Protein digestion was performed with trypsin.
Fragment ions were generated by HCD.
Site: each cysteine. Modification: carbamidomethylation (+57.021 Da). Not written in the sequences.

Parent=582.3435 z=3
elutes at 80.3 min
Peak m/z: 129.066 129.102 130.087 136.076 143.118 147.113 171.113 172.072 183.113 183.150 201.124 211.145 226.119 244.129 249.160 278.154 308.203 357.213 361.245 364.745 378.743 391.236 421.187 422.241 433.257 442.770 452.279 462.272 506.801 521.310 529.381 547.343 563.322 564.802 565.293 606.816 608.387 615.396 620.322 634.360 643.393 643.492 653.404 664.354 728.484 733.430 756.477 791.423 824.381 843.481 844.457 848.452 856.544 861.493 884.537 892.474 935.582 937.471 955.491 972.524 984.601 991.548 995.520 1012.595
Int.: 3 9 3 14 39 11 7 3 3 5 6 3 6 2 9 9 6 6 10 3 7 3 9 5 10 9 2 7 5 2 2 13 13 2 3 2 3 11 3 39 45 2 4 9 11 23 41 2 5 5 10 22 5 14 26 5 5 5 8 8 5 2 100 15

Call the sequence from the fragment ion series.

A neutral mass of 1744.009 Da follows from the precursor at m/z 582.3435 with charge 3+.

The y-ion series, read from the C-terminus, with a start of 19.018 (water plus a proton):
y1 147.113: +128.095 = K
y2 278.154: +131.041 = M
y3 391.236: +113.082 = L/I
y4 462.272: +71.036 = A
y5 563.322: +101.050 = T
y6 634.360: +71.038 = A
y7 733.430: +99.070 = V
y8 861.493: +128.063 = Q
From the last y ion up to MH+: 883.52 = unidentified residues

b ions read from the N-terminal end; the starting point is a proton (1.007):
b(n) 433.257: +432.250 = unidentified residues
b(n) 643.393: +210.136 = a gap consistent with L/I + P
b(n) 756.477: +113.084 = L/I
b(n) 884.537: +128.060 = Q
b(n) 1012.595: +128.058 = Q

So far the sequence reads <432.250><210.136>LQQVATALMK, with masses in place of the unread parts. Each L may be isoleucine.

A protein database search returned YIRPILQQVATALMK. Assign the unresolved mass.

- YIR: calculated 432.249, observed 432.250
- PI: calculated 210.137, observed 210.136
Its calculated mass is 1744.007 Da, and the precursor gives 1744.009.

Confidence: 99%
Assigned peaks:
- 129.102: y1-H2O+
- 130.087: y1-NH3+
- 136.076: immonium Y
- 143.118: internal VA-CO
- 147.113: y1+
- 171.113: internal VA
- 183.150: internal PI-CO
- 211.145: internal PI
- 226.119: internal ATA-H2O
- 244.129: internal ATA
- 249.160: a2+
- 278.154: y2+
- 357.213: internal ATAL
- 378.743: b6++
- 391.236: y3+
- 422.241: y8-H2O++
- 433.257: b3+
- 442.770: b7++
- 462.272: y4+
- 506.801: b8++
- 563.322: y5+
- 615.396: a5+
- 634.360: y6+
- 643.393: b5+
- 728.484: a6+
- 733.430: y7+
- 756.477: b6+
- 843.481: y8-H2O+
- 844.457: y8-NH3+
- 856.544: a7+
- 861.493: y8+
- 884.537: b7+
- 972.524: y9-NH3+
- 984.601: a8+
- 1012.595: b8+